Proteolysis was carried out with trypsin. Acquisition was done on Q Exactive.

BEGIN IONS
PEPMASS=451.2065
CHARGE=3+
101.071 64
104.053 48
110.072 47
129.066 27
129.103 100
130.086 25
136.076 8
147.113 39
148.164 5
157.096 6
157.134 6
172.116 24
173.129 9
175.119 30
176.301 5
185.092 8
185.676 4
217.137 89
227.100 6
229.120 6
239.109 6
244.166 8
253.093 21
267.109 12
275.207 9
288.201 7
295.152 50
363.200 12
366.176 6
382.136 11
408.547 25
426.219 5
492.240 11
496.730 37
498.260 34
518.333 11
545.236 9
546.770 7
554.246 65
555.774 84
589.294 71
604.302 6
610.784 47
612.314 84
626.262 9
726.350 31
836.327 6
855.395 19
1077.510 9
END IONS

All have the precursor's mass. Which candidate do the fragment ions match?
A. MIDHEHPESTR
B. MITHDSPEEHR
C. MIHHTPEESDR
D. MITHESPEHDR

Option A. Compare the matched b and y ions: 11 for A, 3 for B, 3 for C and 3 for D.

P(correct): 0.99
Interpreted peaks:
y1	175.119
y3	363.200
y4	492.240
y5	589.294
y5^2	295.152
y6	726.350
y7	855.395
y8^2	496.730
y9^2	554.246
y10^2	610.784
b5	626.262
y9-H2O^2	545.236
a2	217.137
int ID	229.120
int DH	253.093
int HE	267.109
int IDH	366.176
int DHE	382.136
immonium M	104.053
immonium H	110.072